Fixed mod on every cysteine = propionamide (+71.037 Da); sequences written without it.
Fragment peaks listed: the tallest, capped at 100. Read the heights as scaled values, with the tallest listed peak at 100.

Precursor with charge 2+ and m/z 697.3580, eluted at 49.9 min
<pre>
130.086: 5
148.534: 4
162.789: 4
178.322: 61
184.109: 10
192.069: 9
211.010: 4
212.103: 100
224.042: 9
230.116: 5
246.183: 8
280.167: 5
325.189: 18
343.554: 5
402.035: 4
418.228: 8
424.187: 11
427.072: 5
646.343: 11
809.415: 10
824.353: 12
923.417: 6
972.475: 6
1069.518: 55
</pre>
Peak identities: 246.18 = y2+ +VK, 418.23 = y4+ +GD, 646.34 = y6+ +ID, 809.42 = y7+ +Y, 972.48 = y8+ +Y, 1069.52 = y9+ +P, 212.10 = b2+ +PN, 325.19 = b3+ +L, 130.09 = y1-NH3+, 184.11 = a2+, 424.19 = internal PYY
Peptide: PNLPYYIDGDVK [confident]
Elemental formula: C65H96N14O20
Precursor mass error: +6.4 ppm
Observed mass: 1392.701 Da

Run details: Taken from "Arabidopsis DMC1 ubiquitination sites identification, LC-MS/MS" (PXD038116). Recorded for this sample: organism: Arabidopsis thaliana; material: recombinant DMC1 protein purified from Escherichia coli; treatment: in vitro ubiquitination assay. Peptides were produced with trypsin as the protease. Recorded on Orbitrap Fusion Lumos.